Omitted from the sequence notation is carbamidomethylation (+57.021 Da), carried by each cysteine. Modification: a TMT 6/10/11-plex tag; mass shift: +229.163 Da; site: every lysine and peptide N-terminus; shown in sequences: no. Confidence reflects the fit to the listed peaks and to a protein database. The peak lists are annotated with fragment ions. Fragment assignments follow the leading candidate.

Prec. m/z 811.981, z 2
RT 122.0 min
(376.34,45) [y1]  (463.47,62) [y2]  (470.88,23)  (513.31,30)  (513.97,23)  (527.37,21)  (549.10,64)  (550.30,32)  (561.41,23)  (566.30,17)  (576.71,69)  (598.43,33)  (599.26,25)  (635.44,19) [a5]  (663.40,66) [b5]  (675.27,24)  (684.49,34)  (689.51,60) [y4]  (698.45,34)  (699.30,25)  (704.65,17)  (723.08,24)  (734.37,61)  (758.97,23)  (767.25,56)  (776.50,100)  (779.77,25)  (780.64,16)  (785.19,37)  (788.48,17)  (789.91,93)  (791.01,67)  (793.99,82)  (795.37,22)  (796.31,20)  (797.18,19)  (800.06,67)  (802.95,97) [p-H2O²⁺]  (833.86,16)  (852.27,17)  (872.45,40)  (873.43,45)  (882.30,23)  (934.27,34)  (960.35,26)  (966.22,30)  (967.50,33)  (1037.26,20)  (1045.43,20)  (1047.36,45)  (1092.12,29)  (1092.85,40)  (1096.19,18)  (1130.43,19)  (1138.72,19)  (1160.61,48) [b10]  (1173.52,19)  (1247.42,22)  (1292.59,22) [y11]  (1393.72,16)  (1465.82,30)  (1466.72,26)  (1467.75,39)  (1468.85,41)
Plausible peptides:
#1 TGSGMGTLLISK, probability 0.75
#2 TGSGMGTLLLSK, probability 0.25
These differ only by I and L, which have the same mass.
Precursor neutral mass: 1621.947 Da

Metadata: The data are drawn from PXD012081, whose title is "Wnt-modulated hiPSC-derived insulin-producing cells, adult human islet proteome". The sample was obtained from Homo sapiens. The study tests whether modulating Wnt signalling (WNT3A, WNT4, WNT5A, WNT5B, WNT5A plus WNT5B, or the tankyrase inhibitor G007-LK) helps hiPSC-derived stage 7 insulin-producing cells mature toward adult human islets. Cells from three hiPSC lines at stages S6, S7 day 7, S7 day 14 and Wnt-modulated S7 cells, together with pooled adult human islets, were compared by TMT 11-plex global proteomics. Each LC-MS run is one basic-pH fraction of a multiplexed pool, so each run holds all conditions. Recorded for this sample: run type: fraction series; material: hiPSC-derived pancreatic endocrine cells and adult pancreatic islets (mixed in TMT pool); extract: basic pH reversed-phase peptide fraction. Protein digestion was performed with trypsin. Setup: Orbitrap Fusion, CID. The fragment scans are low resolution (about ±0.5 m/z).